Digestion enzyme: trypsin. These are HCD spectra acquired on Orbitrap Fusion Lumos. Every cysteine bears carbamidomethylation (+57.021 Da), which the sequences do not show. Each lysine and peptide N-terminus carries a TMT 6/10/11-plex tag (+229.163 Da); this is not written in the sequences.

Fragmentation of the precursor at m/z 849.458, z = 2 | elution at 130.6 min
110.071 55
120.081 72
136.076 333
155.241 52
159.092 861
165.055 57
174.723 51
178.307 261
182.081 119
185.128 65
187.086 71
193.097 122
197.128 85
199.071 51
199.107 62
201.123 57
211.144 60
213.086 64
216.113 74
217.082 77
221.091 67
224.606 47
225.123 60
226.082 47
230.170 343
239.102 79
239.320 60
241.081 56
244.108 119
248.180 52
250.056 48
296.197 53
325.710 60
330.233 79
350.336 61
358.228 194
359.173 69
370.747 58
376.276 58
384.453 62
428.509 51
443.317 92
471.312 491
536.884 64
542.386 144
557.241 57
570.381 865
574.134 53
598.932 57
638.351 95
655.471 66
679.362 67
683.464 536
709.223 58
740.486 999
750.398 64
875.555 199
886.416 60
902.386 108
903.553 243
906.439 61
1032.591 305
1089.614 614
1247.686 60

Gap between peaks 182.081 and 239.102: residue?
The residue matching the gap of 57.021 is glycine (G), residue mass 57.021.

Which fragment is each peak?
{"Y immonium": 136.076, "W immonium": 159.092, "y1": 182.081, "internal AL": 185.128, "internal GW-CO": 216.113, "y2-H2O": 221.091, "whole tag": 230.170, "y2": 239.102, "internal GW": 244.108, "a2": 330.233, "b2": 358.228, "a3": 443.317, "b3": 471.312, "a4": 542.386, "b4": 570.381, "a5": 655.471, "b5": 683.464, "b6": 740.486, "a7": 875.555, "b7": 903.553, "b8": 1032.591, "b9": 1089.614}

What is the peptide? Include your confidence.
GALVLGYEGWLAGY (99%)

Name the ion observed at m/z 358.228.
The ion b2 accounts for m/z 358.228: the first 2 residues (GA), charge 1+.